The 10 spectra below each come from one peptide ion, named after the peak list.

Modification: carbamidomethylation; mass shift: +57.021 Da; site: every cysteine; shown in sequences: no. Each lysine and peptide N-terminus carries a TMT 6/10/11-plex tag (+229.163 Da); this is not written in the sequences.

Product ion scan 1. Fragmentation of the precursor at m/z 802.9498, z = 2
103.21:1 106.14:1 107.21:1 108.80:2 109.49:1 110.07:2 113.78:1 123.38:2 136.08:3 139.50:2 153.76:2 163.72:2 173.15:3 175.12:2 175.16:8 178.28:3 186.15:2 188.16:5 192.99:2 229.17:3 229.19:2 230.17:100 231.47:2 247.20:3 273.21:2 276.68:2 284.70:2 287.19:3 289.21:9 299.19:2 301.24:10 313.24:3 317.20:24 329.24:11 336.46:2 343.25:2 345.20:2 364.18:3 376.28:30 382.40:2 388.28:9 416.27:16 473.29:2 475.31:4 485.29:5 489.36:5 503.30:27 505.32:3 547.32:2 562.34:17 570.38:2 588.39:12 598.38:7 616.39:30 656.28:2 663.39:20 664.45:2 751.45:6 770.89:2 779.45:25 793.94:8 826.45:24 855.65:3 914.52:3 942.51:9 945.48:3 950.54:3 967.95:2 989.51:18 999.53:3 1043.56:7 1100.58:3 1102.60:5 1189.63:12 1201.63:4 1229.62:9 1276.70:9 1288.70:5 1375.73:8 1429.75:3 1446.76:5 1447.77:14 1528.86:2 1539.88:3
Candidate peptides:
1. SVSLYYTGEK (0.99)
Mass error: -0.8 ppm
Share of listed intensity explained: 72%
Labelled peaks:
y1	376.28
y2	505.32
y3	562.34
y4	663.39
y5	826.45
y6	989.51
y7	1102.60
y8	1189.63
y9	1288.70
b1	317.20
b2	416.27
b3	503.30
b4	616.39
b5	779.45
b6	942.51
b7	1043.56
b8	1100.58
b9	1229.62
b3-H2O	485.29
b4-H2O	598.38
a1	289.21
a2	388.28
a3	475.31
a4	588.39
a5	751.45
a6	914.52
a9	1201.63
prec-H2O²⁺	793.94
internal SLY	364.18
Imm-Y	136.08
cleaved tag	230.17

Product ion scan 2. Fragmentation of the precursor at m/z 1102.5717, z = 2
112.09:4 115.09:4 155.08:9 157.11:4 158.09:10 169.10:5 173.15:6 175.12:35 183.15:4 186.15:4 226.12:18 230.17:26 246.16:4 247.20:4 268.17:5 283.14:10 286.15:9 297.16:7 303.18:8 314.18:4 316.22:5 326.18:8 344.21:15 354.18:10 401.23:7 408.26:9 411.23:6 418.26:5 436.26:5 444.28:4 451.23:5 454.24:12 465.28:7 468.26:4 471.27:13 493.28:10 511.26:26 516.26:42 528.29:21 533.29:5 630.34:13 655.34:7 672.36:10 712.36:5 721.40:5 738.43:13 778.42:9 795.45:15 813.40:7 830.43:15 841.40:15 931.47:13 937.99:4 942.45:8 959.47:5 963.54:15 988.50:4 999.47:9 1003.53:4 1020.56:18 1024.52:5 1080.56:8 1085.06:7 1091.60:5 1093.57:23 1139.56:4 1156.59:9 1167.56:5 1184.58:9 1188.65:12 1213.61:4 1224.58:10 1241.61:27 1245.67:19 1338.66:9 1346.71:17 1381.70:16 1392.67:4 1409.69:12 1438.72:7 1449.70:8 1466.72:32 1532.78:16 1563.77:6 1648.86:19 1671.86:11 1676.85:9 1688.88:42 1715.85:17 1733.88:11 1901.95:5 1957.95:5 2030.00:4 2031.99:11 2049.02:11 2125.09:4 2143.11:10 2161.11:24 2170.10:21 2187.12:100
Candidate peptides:
1. NGDRGETGPAGPAGPIGPAGAR (0.99)
Mass error: -0.4 ppm
Share of listed intensity explained: 69%
Labelled peaks:
y1	175.12
y2	246.16
y3	303.18
y5	471.27
y6	528.29
y8	738.43
y9	795.45
y11	963.54
y12	1020.56
y13	1091.60
y14	1188.65
y15	1245.67
y16	1346.71
y18	1532.78
y19	1688.88
b1	344.21
b2	401.23
b3	516.26
b4	672.36
b7	959.47
b10	1184.58
b11	1241.61
b12	1338.66
b13	1409.69
b14	1466.72
b15	1563.77
b16	1676.85
b17	1733.88
y1-H2O	157.11
y1-NH3	158.09
y3-NH3	286.15
y5-NH3	454.24
y6-NH3	511.26
y8-NH3	721.40
y9-NH3	778.42
y12-NH3	1003.53
y19-NH3	1671.86
b4-NH3	655.34
b5-NH3	712.36
b6-NH3	841.40
b7-NH3	942.45
b8-NH3	999.47
b10-NH3	1167.56
b11-NH3	1224.58
b13-NH3	1392.67
b14-NH3	1449.70
a1	316.22
a7	931.47
a10	1156.59
a11	1213.61
a13	1381.70
a14	1438.72
a16	1648.86
prec-H2O²⁺	1093.57
internal GP	155.08
internal PA	169.10
internal GPA	226.12
internal GPI	268.17
internal GPAG	283.14
internal AGPA	297.16
internal PAGPI	436.26
internal PAGPAG	451.23
internal PAGPIG	493.28
Imm-R-NH3	112.09
cleaved tag	230.17

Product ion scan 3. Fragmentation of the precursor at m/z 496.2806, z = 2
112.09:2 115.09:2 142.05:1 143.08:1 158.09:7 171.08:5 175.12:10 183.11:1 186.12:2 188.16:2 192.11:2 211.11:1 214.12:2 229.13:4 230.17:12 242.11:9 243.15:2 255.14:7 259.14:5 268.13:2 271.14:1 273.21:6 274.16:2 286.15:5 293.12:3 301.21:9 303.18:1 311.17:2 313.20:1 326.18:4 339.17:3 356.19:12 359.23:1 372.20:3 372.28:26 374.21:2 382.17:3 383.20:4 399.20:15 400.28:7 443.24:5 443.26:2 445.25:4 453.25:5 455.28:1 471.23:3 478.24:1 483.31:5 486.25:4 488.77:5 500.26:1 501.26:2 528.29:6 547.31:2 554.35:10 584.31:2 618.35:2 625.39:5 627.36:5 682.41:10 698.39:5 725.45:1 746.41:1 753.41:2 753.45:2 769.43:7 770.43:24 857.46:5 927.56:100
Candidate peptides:
1. AVM(ox)AAGAR (0.99)
Mass error: -1.7 ppm
Share of listed intensity explained: 34%
Labelled peaks:
y1	175.12
y3	303.18
y4	374.21
y5	445.25
b1	301.21
b2	400.28
b3	547.31
b4	618.35
b6	746.41
y1-NH3	158.09
y2-NH3	229.13
y3-NH3	286.15
y6-CH4SO	528.29
y7-CH4SO	627.36
b3-CH4SO	483.31
b4-CH4SO	554.35
b5-CH4SO	625.39
b6-CH4SO	682.41
b7-CH4SO	753.45
a1	273.21
a2	372.28
internal AAGA	271.14
Imm-R-NH3	112.09
cleaved tag	230.17

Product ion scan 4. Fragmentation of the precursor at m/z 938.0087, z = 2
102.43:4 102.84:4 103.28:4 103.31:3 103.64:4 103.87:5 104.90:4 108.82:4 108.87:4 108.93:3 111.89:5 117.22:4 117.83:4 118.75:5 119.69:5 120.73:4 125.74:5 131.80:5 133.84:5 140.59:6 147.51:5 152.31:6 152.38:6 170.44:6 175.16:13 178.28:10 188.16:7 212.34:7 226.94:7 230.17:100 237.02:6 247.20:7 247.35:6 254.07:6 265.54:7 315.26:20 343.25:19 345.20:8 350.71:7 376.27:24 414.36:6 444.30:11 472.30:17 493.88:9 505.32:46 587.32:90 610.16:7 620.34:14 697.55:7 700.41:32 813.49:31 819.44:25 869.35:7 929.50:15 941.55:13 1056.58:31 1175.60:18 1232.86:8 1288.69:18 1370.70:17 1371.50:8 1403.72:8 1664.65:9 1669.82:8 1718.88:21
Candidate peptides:
1. LEDLLQDAQDEK (0.99)
Mass error: -0.5 ppm
Share of listed intensity explained: 65%
Labelled peaks:
y1	376.27
y2	505.32
y3	620.34
y5	819.44
y8	1175.60
y9	1288.69
y10	1403.72
b1	343.25
b2	472.30
b3	587.32
b4	700.41
b5	813.49
b6	941.55
b7	1056.58
b10	1370.70
a1	315.26
a2	444.30
prec-NH3²⁺	929.50
cleaved tag	230.17

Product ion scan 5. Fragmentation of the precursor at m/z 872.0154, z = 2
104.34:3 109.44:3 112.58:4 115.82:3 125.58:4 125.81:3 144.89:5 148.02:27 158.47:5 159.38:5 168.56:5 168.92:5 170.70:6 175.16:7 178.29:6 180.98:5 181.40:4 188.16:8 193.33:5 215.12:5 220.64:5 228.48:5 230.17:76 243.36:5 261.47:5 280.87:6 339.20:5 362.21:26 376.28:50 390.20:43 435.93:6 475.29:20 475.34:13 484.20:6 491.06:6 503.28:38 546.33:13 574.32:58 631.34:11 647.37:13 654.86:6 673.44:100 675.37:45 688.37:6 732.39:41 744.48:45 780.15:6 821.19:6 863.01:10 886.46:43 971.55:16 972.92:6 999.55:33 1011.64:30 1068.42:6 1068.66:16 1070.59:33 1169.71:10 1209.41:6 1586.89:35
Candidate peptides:
1. CLATGPGIAPTVK (0.99)
Mass error: -0.2 ppm
Share of listed intensity explained: 76%
Labelled peaks:
y1	376.28
y2	475.34
y4	673.44
y5	744.48
y8	1011.64
y9	1068.66
y10	1169.71
b1	390.20
b2	503.28
b3	574.32
b4	675.37
b5	732.39
b7	886.46
b8	999.55
b9	1070.59
a1	362.21
a2	475.29
a3	546.33
a4	647.37
a8	971.55
prec-H2O²⁺	863.01
internal PGIA	339.20
cleaved tag	230.17

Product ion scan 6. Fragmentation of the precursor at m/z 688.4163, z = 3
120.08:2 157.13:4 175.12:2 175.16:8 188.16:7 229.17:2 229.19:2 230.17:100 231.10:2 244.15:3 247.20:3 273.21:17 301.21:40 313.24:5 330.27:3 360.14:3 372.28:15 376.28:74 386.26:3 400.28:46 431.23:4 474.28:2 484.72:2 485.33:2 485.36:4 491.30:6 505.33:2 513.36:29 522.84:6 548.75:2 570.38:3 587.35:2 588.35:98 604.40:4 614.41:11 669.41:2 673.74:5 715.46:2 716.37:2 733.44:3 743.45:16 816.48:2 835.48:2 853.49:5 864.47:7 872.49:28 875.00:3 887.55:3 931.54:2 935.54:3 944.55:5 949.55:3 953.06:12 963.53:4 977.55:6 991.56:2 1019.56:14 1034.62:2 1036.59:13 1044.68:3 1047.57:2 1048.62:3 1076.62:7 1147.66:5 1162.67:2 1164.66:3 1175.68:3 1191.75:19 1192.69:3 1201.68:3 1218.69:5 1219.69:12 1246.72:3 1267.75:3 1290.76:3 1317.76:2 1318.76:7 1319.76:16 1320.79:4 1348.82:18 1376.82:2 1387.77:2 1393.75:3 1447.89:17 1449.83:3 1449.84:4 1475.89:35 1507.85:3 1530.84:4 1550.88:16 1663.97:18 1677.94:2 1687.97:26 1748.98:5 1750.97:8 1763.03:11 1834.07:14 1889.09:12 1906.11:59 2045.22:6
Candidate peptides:
1. AVITEEFKVPDK (0.99)
Mass error: -0.6 ppm
Share of listed intensity explained: 68%
Labelled peaks:
y1	376.28
y2	491.30
y3	588.35
y5	1044.68
y5²⁺	522.84
y6	1191.75
y7	1320.79
y8	1449.83
y9	1550.88
y10	1663.97
y11	1763.03
b1	301.21
b2	400.28
b3	513.36
b4	614.41
b5	743.45
b6	872.49
b7	1019.56
b8	1376.82
b9	1475.89
b11	1687.97
y2-NH3	474.28
y4-H2O	669.41
b11-H2O²⁺	835.48
a1	273.21
a2	372.28
a3	485.36
a5	715.46
a7	991.56
a8	1348.82
a9	1447.89
internal TE	231.10
internal TEE	360.14
internal FK	505.33
internal FKV	604.40
internal EFKV	733.44
Imm-F	120.08
cleaved tag	230.17

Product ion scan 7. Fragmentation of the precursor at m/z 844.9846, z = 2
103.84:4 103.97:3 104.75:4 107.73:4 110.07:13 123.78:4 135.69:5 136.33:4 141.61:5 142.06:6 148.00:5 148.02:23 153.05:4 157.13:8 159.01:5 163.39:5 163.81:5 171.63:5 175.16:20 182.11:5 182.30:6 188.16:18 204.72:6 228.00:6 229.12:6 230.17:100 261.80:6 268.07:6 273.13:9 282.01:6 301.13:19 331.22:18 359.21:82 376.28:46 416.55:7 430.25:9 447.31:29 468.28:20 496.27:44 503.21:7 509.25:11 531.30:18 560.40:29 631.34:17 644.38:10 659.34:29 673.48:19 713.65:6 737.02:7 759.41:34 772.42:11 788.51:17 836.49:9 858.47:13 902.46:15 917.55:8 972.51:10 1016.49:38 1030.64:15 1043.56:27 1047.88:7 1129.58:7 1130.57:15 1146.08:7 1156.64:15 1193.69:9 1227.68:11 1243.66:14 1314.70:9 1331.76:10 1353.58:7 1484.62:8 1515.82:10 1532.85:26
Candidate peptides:
1. EHYLEDILAK (0.99)
Mass error: -0.2 ppm
Share of listed intensity explained: 54%
Labelled peaks:
y1	376.28
y2	447.31
y3	560.40
y4	673.48
y5	788.51
y6	917.55
y7	1030.64
y8	1193.69
b1	359.21
b2	496.27
b3	659.34
b4	772.42
b6	1016.49
b7	1129.58
a1	331.22
a2	468.28
a3	631.34
internal DI	229.12
internal HY-CO	273.13
internal HY	301.13
Imm-H	110.07
cleaved tag	230.17

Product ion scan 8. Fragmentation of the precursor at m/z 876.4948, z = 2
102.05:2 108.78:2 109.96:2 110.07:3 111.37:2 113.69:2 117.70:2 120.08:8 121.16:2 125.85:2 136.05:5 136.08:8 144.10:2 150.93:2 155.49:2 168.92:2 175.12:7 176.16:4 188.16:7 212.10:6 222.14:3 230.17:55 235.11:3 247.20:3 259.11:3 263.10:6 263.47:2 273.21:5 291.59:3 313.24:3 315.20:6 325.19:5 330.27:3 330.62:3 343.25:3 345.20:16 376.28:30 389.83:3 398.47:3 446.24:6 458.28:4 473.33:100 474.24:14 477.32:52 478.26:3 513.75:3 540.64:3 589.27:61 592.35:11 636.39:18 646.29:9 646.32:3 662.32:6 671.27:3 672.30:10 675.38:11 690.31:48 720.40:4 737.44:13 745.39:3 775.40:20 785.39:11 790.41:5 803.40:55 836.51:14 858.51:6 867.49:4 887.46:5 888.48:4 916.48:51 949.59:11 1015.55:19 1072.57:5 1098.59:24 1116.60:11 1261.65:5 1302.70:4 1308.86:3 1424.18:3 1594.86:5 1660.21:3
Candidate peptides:
1. DEDTIIVTYPK (0.99)
Mass error: -0.5 ppm
Share of listed intensity explained: 70%
Labelled peaks:
y1	376.28
y2	473.33
y3	636.39
y4	737.44
y5	836.51
y6	949.59
b1	345.20
b2	474.24
b3	589.27
b4	690.31
b5	803.40
b6	916.48
b7	1015.55
b8	1116.60
b4-H2O	672.30
b5-H2O	785.39
b8-H2O	1098.59
b9-H2O	1261.65
a2	446.24
a4	662.32
a5	775.40
a6	888.48
prec-H2O²⁺	867.49
Imm-Y	136.08
cleaved tag	230.17

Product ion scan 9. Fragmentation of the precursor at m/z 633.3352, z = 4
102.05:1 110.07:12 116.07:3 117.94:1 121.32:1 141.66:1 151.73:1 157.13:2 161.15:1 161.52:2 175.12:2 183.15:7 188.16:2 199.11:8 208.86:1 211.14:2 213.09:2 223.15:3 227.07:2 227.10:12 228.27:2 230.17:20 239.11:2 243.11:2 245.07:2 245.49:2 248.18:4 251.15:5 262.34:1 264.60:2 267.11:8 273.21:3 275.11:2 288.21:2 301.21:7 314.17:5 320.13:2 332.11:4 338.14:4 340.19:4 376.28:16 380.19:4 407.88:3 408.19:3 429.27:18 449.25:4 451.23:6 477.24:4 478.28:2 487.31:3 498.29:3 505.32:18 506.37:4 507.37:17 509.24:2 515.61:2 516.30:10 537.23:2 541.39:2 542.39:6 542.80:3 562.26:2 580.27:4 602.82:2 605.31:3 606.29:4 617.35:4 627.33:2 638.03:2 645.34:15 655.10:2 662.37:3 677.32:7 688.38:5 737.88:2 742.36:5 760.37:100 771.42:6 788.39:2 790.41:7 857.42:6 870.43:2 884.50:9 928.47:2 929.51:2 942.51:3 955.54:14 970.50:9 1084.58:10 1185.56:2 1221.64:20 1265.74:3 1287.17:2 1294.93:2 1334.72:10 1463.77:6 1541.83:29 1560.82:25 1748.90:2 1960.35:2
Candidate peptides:
1. AQSEDPLPELHEALHEEK (0.99)
Mass error: +0.0 ppm
Share of listed intensity explained: 75%
Labelled peaks:
y1	376.28
y2	505.32
y4	771.42
y5	884.50
y6	955.54
y6²⁺	478.28
y7	1084.58
y7²⁺	542.80
y8	1221.64
y8³⁺	407.88
y9	1334.72
y10	1463.77
y11	1560.82
b1	301.21
b2	429.27
b3	516.30
b4	645.34
b5	760.37
b6	857.42
b7	970.50
b12²⁺	788.39
y2-H2O	487.31
y8-NH3²⁺	602.82
b3-H2O	498.29
b4-H2O	627.33
b5-H2O	742.36
a1	273.21
a4	617.35
a7	942.51
internal PL-CO	183.15
internal PE-CO	199.11
internal PL	211.14
internal DP	213.09
internal LH-CO	223.15
internal ED-H2O	227.07
internal PE	227.10
internal HE-CO	239.11
internal ED	245.07
internal LH	251.15
internal HE	267.11
internal EAL	314.17
internal HEA-H2O	320.13
internal SED	332.11
internal HEA	338.14
internal LPE	340.19
internal ELH	380.19
internal LHEA	451.23
internal PELH	477.24
internal ELHE	509.24
internal PELHE	606.29
internal PELHEA	677.32
Imm-E	102.05
Imm-H	110.07
cleaved tag	230.17

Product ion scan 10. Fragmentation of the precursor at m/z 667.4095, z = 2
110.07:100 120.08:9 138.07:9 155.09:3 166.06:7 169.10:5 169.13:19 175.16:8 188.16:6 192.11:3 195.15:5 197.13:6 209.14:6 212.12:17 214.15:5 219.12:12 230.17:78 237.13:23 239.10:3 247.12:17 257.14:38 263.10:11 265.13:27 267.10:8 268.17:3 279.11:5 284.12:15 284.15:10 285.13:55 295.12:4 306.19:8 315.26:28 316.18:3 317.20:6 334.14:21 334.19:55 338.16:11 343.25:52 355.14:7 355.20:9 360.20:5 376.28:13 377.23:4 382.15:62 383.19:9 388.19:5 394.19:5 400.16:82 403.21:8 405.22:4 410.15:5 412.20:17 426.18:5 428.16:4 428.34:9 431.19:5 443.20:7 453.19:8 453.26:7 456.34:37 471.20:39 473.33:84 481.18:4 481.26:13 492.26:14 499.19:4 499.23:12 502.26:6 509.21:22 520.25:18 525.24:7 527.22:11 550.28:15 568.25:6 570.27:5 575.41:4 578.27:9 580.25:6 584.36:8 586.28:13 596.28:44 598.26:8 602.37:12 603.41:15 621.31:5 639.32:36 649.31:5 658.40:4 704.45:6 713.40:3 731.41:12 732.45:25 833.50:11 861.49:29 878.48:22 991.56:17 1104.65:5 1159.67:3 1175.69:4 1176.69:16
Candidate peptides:
1. LIFEEPK (0.99)
Mass error: -1.1 ppm
Share of listed intensity explained: 30%
Labelled peaks:
y1	376.28
y2	473.33
y3	602.37
y4	731.41
y5	878.48
y6	991.56
b1	343.25
b2	456.34
b3	603.41
b4	732.45
b5	861.49
y3-H2O	584.36
y4-H2O	713.40
a1	315.26
a2	428.34
a3	575.41
a4	704.45
a5	833.50
prec-H2O²⁺	658.40
Imm-F	120.08
cleaved tag	230.17

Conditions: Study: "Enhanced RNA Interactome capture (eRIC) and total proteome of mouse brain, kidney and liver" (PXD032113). Species sampled: Mus musculus. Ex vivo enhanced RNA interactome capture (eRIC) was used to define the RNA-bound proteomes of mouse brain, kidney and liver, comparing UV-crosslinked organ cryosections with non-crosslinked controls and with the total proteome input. Digestion protease: trypsin. Data acquired on Orbitrap Fusion Lumos.